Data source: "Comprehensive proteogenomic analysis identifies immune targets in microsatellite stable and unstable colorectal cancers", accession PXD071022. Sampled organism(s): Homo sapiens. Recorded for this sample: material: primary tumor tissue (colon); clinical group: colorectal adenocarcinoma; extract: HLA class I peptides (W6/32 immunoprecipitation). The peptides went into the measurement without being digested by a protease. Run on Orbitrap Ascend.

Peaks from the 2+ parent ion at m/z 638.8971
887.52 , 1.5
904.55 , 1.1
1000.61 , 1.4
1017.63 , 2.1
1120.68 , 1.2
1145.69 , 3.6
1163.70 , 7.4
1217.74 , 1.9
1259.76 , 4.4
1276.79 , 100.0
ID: RPRPGNILLQL, strong
Elemental formula: C57H101N19O14; Intensity explained: 89%; Bond coverage: 4 of 10; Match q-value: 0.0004; Precursor neutral mass: 1275.780 Da; Residues the ladder does not order: P2-L8
Ions assigned:
887.52 , 1.5 "b8-NH3"
904.55 , 1.1 "b8"
1000.61 , 1.4 "b9-NH3"
1017.63 , 2.1 "b9"
1120.68 , 1.2 "y10"
1145.69 , 3.6 "b10"
1163.70 , 7.4 "?"
1217.74 , 1.9 "?"
1259.76 , 4.4 "?"
1276.79 , 100.0 "prec"